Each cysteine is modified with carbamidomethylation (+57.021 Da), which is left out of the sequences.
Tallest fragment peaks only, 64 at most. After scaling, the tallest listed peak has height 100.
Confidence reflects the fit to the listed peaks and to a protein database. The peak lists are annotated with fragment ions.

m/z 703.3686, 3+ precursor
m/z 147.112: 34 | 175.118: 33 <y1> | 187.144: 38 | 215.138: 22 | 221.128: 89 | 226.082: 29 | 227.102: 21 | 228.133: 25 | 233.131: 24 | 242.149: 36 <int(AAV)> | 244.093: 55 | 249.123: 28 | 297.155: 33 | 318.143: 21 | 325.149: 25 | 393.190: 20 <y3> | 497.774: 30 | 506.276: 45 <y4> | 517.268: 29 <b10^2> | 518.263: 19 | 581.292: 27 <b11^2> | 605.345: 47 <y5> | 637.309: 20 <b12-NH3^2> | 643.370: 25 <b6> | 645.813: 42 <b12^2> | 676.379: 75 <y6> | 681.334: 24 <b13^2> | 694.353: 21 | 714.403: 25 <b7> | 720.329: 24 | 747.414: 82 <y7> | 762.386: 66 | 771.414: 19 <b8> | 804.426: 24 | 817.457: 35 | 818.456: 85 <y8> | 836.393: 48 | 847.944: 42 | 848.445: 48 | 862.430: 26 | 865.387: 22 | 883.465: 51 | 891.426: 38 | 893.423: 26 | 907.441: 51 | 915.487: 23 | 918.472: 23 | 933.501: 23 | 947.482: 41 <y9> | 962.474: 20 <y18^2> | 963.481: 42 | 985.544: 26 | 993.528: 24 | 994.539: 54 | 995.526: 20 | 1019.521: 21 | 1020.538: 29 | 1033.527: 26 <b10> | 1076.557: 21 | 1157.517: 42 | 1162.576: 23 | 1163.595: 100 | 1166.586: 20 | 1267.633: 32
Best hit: ALHHIAAGFDQEAAAVLMSR
Estimated confidence: 90%
Modifications: none
Calculated mass: 2107.0633 Da
Intensity explained: 32%
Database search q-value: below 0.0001
Neutral mass: 2107.084 Da
Order not fixed by the main ion series: A1-L2, H3-A6, F9-D10, M18-S19

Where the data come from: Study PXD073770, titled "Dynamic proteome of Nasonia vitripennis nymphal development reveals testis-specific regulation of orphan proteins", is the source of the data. The material is from Nasonia vitripennis. enzyme=trypsin. MS instrument: Q Exactive HF.